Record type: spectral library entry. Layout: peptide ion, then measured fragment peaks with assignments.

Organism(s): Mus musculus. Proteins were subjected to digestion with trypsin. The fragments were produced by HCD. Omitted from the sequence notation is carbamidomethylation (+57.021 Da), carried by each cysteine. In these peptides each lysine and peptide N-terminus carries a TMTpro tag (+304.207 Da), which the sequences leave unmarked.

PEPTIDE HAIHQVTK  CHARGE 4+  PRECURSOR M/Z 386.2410
155.093  9.9
180.632  5.9
182.129  4.2
183.113  7.1
200.139  4.0
207.643  55.9
221.640  28.1 "b(1)++"
223.155  4.7 "internal IH-CO"
226.629  4.2
230.170  9.2
232.177  6.3
233.180  7.0
237.174  4.0
245.824  8.8
251.150  6.3 "internal IH"
255.156  6.8 "b(4)+++"
257.159  6.9 "b(2)++"
260.832  29.9
266.125  12.7 "internal HQ"
274.690  21.0
288.511  3.9
296.193  19.6
297.842  12.5 "b(5)+++"
299.703  6.8
305.214  60.1 "cleaved tag"
315.858  13.8
321.533  9.2
322.187  6.4 "internal AIH"
323.225  7.9
360.257  4.5
364.575  6.3
368.233  34.4
369.262  20.5
382.231  40.6 "b(4)++"
388.252  20.3
388.287  11.2
390.744  17.8
414.279  5.4 "a(1)"
432.262  4.7
441.262  6.2
442.274  23.5 "b(1)"
446.260  25.9 "b(5)++"
451.320  100.0 "y(1)"
452.250  27.2
452.299  8.3
452.801  10.6
461.305  11.9
461.806  12.3
482.826  6.0
483.328  10.2
496.823  4.2
497.325  8.8
513.311  45.5 "b(2)"
534.357  7.6 "y(2)-H2O"
548.373  16.1
551.365  3.7
552.368  73.9 "y(2)"
577.382  3.7
591.379  27.4
598.400  9.6 "a(3)"
626.395  79.0 "b(3)"
651.436  9.4 "y(3)"
704.465  5.2
763.454  7.5 "b(4)"
Probability correct: 0.99